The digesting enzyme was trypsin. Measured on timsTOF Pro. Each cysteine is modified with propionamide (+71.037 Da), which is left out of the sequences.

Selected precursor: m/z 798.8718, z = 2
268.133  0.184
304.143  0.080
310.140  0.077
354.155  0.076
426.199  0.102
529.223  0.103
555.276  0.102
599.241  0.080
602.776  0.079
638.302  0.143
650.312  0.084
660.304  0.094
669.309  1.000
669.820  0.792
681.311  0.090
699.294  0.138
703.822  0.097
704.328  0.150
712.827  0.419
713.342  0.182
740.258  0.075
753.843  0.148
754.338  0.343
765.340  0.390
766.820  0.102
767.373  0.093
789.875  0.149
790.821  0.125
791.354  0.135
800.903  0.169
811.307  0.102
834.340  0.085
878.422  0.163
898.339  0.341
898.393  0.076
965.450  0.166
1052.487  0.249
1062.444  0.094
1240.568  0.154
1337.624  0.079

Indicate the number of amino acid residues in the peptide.
Peptide length = 16 residues.

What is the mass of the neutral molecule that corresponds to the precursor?
Using (m/z − 1.00728) × 2, the mass is 1595.729 Da.

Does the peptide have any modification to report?
Modifications to report: none.

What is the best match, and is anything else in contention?
TASPSTSSIDSATDTR [near certain, 99%]

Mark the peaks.
- y6, 650.312
- y7, 765.340
- y8, 878.422
- y9, 965.450
- y10, 1052.487
- y12, 1240.568
- y13, 1337.624
- y13^2, 669.309
- y14^2, 712.827
- y13-H2O^2, 660.304
- y14-H2O^2, 703.822
- b5-H2O, 426.199
- precursor-H2O^2, 789.875
- y14-H2O^2 13C, 704.328

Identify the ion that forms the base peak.
At m/z 669.309 the ion is y13^2, which denotes the last 13 residues (PSTSSIDSATDTR), charge 2+.